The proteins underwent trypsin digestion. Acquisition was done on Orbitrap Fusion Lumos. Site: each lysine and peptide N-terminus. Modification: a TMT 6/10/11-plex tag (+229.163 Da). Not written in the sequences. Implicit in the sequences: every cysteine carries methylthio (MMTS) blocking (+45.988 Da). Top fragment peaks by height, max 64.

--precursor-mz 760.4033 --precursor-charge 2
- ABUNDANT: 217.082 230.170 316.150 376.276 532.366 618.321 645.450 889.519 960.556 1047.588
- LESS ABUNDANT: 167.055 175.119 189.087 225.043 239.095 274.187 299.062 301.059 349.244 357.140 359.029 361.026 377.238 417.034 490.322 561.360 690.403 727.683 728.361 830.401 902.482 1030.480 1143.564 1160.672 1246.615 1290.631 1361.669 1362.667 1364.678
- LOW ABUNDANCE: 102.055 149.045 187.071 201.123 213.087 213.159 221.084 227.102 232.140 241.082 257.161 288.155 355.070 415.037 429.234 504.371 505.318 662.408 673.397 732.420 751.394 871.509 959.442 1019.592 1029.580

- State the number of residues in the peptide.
  Its length is 12 residues.

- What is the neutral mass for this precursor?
  Take the m/z, subtract 1.00728, multiply what remains by 2, and you get 1518.792 Da.

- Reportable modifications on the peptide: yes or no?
  No, none.

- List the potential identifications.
  FLAEPDSAGEVR
P(correct): 0.99

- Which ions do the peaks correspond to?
  immonium E 102.055, y1+ 175.119, cleaved tag 230.170, y2-NH3+ 257.161, y2+ 274.187, a1+ 349.244, b1+ 377.238, b2+ 490.322, b3+ 561.360, y6+ 618.321, a4+ 662.408, b4+ 690.403, prec-H2O++ 751.394, y8+ 830.401, b6+ 902.482, y9+ 959.442, y10+ 1030.480, y11+ 1143.564, b10+ 1246.615

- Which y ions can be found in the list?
  y1, y2, y6, y8, y9, y10 and y11.